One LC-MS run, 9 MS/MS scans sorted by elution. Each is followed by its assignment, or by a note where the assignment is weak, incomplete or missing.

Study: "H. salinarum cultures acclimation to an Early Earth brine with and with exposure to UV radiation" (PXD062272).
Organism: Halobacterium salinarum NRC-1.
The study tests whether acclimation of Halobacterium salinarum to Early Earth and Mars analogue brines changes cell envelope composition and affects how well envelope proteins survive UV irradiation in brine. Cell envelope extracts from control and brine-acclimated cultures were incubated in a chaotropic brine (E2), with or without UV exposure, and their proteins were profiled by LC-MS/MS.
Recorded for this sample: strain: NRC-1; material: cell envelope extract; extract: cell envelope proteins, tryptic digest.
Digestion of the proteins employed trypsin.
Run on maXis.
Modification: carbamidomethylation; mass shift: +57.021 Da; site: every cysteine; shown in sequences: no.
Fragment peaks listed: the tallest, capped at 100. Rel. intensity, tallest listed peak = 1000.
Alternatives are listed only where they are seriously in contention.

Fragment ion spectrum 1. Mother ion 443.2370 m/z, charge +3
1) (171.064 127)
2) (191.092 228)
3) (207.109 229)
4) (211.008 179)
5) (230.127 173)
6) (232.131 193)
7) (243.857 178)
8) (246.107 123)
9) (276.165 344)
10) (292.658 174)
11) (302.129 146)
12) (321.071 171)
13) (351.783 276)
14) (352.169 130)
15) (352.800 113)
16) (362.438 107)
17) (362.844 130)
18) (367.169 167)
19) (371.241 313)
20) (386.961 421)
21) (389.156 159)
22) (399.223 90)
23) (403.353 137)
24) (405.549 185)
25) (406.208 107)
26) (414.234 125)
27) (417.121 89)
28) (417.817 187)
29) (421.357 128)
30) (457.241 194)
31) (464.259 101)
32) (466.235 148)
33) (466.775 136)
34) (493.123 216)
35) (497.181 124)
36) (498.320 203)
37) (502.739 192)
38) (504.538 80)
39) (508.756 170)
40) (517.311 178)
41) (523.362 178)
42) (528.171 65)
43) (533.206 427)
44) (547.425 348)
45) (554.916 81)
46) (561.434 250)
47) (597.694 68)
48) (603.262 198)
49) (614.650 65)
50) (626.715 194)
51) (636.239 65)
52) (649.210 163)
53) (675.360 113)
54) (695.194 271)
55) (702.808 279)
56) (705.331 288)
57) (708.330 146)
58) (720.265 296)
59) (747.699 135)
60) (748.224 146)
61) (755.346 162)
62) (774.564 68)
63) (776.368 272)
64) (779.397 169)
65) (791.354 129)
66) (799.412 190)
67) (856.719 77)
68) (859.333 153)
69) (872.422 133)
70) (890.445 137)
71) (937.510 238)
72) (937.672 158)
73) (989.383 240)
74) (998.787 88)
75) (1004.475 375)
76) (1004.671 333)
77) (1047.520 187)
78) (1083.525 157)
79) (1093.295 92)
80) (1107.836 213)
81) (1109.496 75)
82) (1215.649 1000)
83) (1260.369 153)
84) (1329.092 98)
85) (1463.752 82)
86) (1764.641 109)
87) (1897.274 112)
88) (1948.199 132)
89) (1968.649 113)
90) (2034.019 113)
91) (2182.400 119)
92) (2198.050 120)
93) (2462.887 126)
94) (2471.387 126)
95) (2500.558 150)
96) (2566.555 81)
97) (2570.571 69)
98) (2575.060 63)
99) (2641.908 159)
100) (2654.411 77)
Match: IPIDIAYEHTR [very likely]
Elemental formula: C60H94N16O18; Calculated mass: 1326.6932 Da; Matched intensity: 9%; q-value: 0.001
What each peak is:
* 1004.475 = y8
* 276.165 = y2
* 705.331 = y5
* 776.368 = y6
* 502.739 = y8++
* 872.422 = y7-NH3

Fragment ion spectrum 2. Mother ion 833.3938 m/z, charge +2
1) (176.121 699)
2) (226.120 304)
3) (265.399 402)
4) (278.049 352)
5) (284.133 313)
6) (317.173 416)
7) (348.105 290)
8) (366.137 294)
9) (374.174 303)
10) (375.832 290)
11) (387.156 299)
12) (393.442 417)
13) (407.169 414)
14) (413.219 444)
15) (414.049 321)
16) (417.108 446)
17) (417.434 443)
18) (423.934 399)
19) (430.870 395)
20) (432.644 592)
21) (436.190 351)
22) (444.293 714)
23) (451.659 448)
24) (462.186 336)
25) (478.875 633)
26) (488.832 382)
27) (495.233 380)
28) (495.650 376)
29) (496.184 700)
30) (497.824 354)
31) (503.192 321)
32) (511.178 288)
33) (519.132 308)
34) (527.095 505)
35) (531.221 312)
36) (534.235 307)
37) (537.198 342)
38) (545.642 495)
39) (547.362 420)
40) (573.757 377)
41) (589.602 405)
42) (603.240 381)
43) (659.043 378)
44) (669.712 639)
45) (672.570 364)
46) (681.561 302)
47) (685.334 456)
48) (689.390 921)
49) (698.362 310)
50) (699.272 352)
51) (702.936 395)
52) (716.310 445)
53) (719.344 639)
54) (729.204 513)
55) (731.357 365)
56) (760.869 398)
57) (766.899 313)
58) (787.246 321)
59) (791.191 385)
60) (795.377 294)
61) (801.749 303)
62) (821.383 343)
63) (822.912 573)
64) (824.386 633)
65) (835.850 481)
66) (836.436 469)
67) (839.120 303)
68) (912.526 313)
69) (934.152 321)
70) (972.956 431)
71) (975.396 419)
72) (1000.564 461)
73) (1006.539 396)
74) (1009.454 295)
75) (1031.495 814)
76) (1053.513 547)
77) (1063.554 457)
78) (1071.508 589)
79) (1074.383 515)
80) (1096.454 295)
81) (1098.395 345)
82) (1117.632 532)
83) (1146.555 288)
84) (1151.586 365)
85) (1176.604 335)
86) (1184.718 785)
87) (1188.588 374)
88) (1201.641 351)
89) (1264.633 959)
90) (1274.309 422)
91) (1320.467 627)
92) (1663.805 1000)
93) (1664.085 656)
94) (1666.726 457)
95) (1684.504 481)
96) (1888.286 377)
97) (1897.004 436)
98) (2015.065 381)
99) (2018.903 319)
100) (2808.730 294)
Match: (ac)-SSGQNSGGLM(ox)SSAGLVR [very likely]
Elemental formula: C65H112N22O27S; Calculated mass: 1664.7788 Da; Matched intensity: 12%; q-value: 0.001
What each peak is:
* 1264.633 = y13
* 689.390 = y7
* 444.293 = y4
* 824.386 = prec-H2O++
* 836.436 = y8
* 1063.554 = y11
* 1006.539 = y10
* 603.240 = b6
* 699.272 = b8-H2O

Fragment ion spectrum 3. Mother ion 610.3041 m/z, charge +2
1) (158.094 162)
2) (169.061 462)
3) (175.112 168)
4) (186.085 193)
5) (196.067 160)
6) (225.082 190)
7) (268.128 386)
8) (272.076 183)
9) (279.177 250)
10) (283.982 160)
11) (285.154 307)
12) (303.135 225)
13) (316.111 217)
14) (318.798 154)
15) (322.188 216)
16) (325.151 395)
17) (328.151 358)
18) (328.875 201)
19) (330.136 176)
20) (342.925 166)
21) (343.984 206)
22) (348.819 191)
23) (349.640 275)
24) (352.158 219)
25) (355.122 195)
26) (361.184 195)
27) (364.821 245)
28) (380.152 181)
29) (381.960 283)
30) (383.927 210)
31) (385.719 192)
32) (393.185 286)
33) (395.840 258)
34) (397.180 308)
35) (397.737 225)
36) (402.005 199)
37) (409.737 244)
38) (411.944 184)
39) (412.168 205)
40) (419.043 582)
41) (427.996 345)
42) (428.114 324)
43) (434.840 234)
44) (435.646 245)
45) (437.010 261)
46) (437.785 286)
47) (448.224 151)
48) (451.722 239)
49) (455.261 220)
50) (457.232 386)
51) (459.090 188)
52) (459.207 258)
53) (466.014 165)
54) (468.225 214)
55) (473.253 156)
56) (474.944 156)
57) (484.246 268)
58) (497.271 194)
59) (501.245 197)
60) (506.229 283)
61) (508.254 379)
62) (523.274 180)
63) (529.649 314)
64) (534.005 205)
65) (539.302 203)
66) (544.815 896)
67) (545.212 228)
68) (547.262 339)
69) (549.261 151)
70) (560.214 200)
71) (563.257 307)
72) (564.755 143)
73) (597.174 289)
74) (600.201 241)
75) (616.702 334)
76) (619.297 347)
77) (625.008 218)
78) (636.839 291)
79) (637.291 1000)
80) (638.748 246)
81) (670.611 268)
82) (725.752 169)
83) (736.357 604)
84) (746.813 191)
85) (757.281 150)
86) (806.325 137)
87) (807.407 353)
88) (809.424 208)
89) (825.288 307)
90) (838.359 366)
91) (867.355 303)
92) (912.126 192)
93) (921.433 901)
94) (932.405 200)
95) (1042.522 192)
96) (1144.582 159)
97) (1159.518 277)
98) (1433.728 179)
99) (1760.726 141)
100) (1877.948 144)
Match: ANLNAVEAFDR [near certain]
Elemental formula: C52H82N16O18; Calculated mass: 1218.5993 Da; Matched intensity: 16%; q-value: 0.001
What each peak is:
* 637.291 = y5
* 921.433 = y8
* 736.357 = y6
* 169.061 = b2-NH3
* 508.254 = y4
* 807.407 = y7
* 484.246 = b5
* 186.085 = b2
* 158.094 = a2

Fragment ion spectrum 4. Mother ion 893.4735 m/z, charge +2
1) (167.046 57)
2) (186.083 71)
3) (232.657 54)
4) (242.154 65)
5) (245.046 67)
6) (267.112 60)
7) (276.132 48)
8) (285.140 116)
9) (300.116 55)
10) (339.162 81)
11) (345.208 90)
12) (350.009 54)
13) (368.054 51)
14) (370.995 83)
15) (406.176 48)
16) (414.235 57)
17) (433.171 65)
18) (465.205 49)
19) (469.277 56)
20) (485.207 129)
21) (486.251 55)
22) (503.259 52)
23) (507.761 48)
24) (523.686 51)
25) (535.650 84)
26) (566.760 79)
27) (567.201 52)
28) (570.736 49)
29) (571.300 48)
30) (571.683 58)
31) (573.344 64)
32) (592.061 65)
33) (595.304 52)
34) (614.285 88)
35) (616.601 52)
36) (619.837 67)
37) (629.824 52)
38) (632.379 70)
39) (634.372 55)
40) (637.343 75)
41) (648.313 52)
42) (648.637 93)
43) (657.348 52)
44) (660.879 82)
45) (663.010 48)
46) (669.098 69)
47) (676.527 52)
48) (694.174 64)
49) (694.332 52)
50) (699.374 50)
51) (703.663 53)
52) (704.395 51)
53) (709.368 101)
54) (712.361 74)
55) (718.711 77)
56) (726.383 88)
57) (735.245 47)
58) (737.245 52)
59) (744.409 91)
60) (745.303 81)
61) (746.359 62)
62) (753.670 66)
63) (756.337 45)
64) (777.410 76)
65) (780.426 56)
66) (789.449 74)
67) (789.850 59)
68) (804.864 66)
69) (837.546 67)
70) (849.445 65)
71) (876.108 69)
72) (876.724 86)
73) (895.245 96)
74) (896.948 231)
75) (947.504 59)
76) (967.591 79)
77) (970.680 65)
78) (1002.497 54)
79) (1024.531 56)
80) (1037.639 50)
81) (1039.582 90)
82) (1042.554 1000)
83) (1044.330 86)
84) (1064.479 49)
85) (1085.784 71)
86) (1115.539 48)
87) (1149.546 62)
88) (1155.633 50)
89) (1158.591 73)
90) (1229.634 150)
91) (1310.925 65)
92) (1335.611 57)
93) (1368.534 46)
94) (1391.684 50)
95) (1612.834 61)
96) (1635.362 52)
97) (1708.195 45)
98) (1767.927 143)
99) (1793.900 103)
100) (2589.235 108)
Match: QFLNQIPPTDAITTAR [very likely]
Elemental formula: C79H128N22O25; Calculated mass: 1784.9421 Da; Matched intensity: 21%; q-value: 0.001
What each peak is:
* 1042.554 = y10
* 744.409 = b6
* 726.383 = b6-H2O
* 614.285 = b5-NH3
* 632.379 = y6
* 469.277 = int LNQI
* 1024.531 = y10-H2O
* 503.259 = b4
* 699.374 = y13++
* 1155.633 = y11
* 276.132 = b2

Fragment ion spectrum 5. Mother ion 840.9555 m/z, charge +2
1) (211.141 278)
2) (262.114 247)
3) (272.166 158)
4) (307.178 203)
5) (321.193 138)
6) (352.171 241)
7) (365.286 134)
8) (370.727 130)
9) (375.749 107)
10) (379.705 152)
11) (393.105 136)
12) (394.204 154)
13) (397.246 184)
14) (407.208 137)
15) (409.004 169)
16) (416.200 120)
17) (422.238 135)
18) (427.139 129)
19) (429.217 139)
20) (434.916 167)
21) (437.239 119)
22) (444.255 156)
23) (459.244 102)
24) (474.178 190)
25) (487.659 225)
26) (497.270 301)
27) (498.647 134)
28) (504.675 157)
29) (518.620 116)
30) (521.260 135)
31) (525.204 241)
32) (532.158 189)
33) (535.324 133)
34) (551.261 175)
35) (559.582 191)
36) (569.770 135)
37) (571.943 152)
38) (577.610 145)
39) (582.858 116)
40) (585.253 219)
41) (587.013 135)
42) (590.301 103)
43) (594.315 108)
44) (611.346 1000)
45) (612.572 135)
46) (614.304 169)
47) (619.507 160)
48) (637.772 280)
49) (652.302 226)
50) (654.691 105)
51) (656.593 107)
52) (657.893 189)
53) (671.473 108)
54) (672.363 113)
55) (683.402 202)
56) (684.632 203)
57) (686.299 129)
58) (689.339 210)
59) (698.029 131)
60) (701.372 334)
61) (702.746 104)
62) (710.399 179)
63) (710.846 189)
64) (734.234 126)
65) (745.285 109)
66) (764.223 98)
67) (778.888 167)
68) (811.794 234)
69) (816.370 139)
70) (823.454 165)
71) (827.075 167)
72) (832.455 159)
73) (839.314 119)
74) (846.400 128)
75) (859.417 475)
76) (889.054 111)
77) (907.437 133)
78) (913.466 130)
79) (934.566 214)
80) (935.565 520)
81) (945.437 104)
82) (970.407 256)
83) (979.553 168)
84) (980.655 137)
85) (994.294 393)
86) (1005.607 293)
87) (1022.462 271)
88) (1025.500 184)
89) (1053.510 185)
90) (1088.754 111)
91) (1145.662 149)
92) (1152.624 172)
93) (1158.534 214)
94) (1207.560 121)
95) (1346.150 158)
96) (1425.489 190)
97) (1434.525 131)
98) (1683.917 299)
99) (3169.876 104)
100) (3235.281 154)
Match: FNPLGM(ox)APLLPPLER [very likely]
Elemental formula: C78H125N19O20S; Calculated mass: 1679.9069 Da; Matched intensity: 16%; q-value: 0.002
What each peak is:
* 611.346 = y5
* 497.270 = y4-NH3
* 1005.607 = y9
* 262.114 = b2
* 934.566 = y8
* 710.399 = y13++
* 1152.624 = y10
* 832.455 = prec-NH3++
* 1145.662 = y11-CH4SO
* 594.315 = y5-NH3

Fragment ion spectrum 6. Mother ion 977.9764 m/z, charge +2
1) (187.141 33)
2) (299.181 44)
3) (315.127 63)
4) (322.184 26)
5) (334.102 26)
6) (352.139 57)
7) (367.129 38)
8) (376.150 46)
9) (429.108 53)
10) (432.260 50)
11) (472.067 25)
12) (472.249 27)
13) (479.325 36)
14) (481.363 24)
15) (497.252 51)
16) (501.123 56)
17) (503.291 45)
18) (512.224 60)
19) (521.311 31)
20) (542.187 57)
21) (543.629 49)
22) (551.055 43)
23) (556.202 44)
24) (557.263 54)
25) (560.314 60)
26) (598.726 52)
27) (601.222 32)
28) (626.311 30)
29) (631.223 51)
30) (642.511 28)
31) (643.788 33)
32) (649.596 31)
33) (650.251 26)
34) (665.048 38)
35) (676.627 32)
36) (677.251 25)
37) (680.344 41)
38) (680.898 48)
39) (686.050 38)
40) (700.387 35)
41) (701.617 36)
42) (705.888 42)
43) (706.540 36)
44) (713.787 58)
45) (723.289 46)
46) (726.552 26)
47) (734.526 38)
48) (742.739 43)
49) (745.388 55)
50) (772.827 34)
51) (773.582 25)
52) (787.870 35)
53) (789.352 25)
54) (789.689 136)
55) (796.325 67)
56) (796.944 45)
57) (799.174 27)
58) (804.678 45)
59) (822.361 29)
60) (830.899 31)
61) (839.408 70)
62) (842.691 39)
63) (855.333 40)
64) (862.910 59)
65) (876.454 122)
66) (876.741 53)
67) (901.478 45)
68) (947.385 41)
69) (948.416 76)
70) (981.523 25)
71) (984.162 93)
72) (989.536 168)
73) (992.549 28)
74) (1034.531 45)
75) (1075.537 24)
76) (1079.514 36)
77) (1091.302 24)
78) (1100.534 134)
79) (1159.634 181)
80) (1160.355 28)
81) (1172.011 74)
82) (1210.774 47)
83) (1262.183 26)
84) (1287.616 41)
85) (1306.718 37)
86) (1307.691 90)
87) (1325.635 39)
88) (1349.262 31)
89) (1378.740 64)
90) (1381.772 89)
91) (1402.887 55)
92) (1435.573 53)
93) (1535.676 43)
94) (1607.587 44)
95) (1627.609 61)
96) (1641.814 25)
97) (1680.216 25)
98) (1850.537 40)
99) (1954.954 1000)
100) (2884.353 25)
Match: SDLM(ox)DAFGIIQSTGAAVSR [very likely]
Elemental formula: C82H135N23O30S; Calculated mass: 1953.9466 Da; Matched intensity: 32%; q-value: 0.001
What each peak is:
* 1954.954 = prec
* 1159.634 = y12
* 989.536 = y10
* 876.454 = y9
* 948.416 = b9-H2O
* 796.325 = b7
* 560.314 = y6
* 432.260 = y4
* 503.291 = y5
* 1306.718 = y13
* 1079.514 = b10

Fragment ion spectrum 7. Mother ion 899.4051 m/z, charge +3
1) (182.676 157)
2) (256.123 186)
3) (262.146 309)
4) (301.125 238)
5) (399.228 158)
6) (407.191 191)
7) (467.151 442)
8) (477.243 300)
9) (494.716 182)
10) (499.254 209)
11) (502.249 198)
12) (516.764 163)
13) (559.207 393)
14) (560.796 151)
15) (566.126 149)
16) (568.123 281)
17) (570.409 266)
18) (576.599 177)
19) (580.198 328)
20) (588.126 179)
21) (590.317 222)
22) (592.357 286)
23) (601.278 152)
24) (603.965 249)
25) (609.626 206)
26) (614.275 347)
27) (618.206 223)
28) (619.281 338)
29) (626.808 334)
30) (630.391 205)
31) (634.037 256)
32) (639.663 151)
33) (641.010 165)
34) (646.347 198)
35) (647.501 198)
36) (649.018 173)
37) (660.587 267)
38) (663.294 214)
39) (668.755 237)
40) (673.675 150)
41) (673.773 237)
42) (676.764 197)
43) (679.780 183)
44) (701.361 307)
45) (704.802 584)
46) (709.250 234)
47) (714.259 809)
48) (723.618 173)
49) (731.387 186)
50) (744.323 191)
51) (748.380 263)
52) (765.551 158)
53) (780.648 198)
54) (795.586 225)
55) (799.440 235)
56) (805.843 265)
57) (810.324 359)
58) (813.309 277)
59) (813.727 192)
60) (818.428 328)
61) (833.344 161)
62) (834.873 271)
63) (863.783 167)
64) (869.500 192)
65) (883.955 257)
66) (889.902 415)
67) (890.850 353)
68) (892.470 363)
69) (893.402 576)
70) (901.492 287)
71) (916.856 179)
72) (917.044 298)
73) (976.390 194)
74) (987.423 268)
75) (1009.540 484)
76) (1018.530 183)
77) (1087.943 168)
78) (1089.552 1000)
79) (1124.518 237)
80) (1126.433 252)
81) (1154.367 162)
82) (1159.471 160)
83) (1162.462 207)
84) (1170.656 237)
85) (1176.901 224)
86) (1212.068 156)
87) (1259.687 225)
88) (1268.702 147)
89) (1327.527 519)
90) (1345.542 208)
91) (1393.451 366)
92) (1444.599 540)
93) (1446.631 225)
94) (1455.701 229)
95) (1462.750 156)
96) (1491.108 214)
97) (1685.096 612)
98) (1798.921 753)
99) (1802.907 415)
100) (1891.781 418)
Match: VGVGDADPDTSDDTVYGDVLDLASGSR [very likely]
Elemental formula: C111H174N30O48; Calculated mass: 2695.2097 Da; Matched intensity: 19%; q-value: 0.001
What each peak is:
* 1089.552 = y11
* 893.402 = prec-H2O+++
* 1444.599 = b15
* 1327.527 = b14-H2O
* 614.275 = b7
* 626.808 = y12++
* 818.428 = y8
* 262.146 = y2
* 477.243 = y5
* 590.317 = y6
* 499.254 = b6
* 1345.542 = b14
* 516.764 = y10++

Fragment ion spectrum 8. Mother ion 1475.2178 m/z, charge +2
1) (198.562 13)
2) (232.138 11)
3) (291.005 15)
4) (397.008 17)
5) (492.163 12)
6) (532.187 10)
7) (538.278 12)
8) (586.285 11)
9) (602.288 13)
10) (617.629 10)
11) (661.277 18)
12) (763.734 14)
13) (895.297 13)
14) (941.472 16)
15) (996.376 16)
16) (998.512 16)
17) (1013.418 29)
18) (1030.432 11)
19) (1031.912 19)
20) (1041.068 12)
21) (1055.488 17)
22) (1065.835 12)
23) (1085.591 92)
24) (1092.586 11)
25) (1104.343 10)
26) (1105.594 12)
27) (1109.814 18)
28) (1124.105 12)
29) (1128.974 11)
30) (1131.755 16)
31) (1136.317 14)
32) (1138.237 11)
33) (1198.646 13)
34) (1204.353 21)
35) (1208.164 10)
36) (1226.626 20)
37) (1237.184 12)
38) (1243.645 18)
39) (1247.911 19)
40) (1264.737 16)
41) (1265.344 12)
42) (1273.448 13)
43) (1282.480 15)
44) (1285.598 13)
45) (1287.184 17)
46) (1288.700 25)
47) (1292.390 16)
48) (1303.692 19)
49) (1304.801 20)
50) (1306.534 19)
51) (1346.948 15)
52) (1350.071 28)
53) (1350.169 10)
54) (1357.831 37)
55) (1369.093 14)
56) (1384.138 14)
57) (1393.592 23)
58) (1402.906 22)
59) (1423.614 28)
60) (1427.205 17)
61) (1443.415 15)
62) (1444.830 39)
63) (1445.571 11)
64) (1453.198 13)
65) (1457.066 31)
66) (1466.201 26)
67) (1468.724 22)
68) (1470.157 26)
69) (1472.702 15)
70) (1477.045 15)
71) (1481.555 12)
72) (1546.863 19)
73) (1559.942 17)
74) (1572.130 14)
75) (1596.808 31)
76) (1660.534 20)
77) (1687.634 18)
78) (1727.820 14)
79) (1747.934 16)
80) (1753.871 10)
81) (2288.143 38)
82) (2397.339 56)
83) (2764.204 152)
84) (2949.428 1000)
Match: GMETLEGIGEGESNTFVLPQEVTSLVGR [toss-up]
What each peak is:
* 1085.591 = y10
* 1444.830 = y13
* 1466.201 = prec-H2O++
* 661.277 = b6
* 232.138 = y2

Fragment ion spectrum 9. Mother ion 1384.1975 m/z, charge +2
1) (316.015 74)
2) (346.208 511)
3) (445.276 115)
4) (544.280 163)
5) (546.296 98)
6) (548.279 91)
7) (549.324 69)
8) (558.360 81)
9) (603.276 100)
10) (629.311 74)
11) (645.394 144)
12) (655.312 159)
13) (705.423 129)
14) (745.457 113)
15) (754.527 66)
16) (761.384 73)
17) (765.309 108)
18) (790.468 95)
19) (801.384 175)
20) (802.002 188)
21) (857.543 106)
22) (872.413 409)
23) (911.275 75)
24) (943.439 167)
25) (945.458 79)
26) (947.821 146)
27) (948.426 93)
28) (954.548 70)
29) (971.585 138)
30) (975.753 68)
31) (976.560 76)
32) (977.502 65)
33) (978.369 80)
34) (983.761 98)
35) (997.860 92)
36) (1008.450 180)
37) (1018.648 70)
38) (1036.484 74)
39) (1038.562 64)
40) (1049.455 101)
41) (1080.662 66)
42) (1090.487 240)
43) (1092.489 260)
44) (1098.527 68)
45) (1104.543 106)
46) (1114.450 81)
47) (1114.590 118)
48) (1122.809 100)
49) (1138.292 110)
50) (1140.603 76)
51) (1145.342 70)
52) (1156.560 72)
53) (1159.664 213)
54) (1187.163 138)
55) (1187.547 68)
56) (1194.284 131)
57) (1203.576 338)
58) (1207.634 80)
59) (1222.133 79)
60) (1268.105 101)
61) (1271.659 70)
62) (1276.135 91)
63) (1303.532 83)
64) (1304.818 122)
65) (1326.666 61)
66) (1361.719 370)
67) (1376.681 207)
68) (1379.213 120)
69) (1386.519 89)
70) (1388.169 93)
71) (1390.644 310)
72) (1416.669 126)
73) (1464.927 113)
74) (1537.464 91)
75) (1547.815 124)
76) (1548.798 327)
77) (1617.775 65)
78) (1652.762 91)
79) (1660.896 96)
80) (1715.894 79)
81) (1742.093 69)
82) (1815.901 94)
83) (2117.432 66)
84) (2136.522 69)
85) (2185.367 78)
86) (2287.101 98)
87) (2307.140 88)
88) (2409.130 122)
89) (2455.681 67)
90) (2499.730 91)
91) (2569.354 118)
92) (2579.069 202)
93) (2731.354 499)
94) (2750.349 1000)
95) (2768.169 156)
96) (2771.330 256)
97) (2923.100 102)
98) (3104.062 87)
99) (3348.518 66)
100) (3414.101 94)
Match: QAFLTEQAAM(ox)LWDSTSNLVSLVAGAK [very likely]
Elemental formula: C122H195N31O40S; Calculated mass: 2766.3898 Da; Matched intensity: 24%; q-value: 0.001
What each peak is:
* 346.208 = y4
* 872.413 = b8-NH3
* 1361.719 = y14
* 1203.576 = b11-NH3
* 1090.487 = b10-NH3
* 1159.664 = y12
* 801.384 = b7-NH3
* 544.280 = b5-NH3
* 645.394 = y7
* 971.585 = y10
* 1547.815 = y15
* 445.276 = y5
* 857.543 = y9
* 1660.896 = y16
* 1276.135 = y24-NH3++
* 558.360 = y6